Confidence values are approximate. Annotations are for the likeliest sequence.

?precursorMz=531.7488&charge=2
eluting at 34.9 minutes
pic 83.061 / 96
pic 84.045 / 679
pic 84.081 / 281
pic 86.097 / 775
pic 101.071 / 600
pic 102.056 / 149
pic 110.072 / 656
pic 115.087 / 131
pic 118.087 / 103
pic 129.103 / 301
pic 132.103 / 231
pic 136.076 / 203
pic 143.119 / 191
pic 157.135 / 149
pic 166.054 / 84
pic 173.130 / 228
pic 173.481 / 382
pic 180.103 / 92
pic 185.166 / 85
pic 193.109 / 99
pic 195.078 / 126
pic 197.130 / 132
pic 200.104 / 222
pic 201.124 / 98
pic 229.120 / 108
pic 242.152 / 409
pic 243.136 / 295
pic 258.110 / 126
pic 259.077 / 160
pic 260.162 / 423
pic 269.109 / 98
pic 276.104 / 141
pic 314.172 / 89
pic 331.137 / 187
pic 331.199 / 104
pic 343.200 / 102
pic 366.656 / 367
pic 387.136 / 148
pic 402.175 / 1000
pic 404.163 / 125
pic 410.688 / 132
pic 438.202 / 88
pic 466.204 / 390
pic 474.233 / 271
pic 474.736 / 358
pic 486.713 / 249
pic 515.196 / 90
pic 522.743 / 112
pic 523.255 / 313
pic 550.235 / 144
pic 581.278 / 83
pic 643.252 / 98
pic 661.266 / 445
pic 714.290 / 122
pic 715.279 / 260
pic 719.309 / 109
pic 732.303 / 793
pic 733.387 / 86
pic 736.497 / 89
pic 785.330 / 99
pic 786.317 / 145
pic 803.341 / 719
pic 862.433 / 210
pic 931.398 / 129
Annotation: 84.045 [E-H2O immonium]; 86.097 [L/I immonium]; 101.071 [a1]; 102.056 [E immonium]; 132.103 [y1]; 242.152 [y2-H2O]; 243.136 [y2-NH3]; 259.077 [b2-NH3]; 260.162 [y2]; 276.104 [b2]; 314.172 [y3-NH3]; 331.199 [y3]; 387.136 [b3-NH3]; 404.163 [b3]; 515.196 [b4-H2O]; 522.743 [precursor-H2O 2+]; 643.252 [b5-H2O]; 661.266 [b5]; 714.290 [b6-H2O]; 715.279 [b6-NH3]; 732.303 [b6]; 785.330 [b7-H2O]; 786.317 [b7-NH3]; 803.341 [b7]; 931.398 [b8]
Top candidate: QM[+15.9949]QEQAAQL (firm)
Mods: oxidation on M2
Monoisotopic mass: 1061.4812 Da
Precursor mass error: +1.8 ppm
Cleavages seen: 6 of 8
Source protein: Guanylate-binding protein 5 (GBP5, Q96PP8)
Residues the ladder does not order: Q1-M2, E4-Q5

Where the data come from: Species sampled: Homo sapiens. Conditions of this sample: run type: fraction series; strain: SK-N-MC expressing HLA-A*02:01; material: cells; health: Ewing sarcoma; treatment: interferon gamma; dose: 100 IU/mL; time: 24 h; extract: HLA class I peptides (bb7.2 immunoprecipitation); fraction: 1. Protease treatment was omitted before the peptides were measured. The measurements used Orbitrap Fusion as the mass spectrometer and HCD for fragmentation.